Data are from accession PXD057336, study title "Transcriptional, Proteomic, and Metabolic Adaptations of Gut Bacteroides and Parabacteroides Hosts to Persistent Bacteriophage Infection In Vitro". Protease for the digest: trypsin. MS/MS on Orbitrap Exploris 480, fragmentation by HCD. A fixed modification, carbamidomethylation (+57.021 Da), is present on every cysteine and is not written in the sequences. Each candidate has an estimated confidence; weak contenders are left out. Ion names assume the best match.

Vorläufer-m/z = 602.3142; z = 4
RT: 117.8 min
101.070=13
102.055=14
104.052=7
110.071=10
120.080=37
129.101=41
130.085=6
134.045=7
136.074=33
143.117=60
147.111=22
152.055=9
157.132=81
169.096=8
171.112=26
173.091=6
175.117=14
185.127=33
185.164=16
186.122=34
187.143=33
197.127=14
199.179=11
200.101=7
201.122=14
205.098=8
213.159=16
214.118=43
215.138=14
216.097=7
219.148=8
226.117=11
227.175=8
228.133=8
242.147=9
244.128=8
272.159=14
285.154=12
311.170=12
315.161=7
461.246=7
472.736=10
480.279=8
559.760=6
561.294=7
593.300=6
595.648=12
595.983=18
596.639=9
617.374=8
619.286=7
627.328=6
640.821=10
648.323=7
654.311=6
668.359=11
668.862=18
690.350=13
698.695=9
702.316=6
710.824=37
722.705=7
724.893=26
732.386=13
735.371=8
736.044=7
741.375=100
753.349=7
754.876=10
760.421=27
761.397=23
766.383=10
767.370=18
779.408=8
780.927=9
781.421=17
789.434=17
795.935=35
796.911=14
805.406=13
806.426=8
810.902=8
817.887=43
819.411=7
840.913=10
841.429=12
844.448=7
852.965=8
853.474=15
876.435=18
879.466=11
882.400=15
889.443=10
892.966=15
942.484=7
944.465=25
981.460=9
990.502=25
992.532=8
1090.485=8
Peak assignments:
175.117	y1 +R
617.374	y5
732.386	y6 +D
879.466	y7 +F
992.532	y8 +L
640.821	y10^2 +CQ
690.350	y11^2 +V
754.876	y12^2 +E
805.406	y13^2 +T
840.913	y14^2 +A
876.435	y15^2 +A
627.328	y16^3 +K
698.695	y18^3 +VD
741.375	y20^3 +GA
185.127	b2 +AL
242.147	b3 +G
157.132	a2
226.117	int AAT-H2O
228.133	int GAV
244.128	int AAT
101.070	imm Q
102.055	imm E
120.080	imm F
Suggested sequence: ALGAVDKAATEVCQLFDKNVTR
Chance of being right: 0.99
Modified residues: only the fixed ones
Elemental formula: C103H172N30O34S
Explained intensity: 29%
Bonds covered: 15 of 21
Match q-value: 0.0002
Residues whose order the peaks leave open: A1-L2, V5-D6, C13-Q14, K18-T21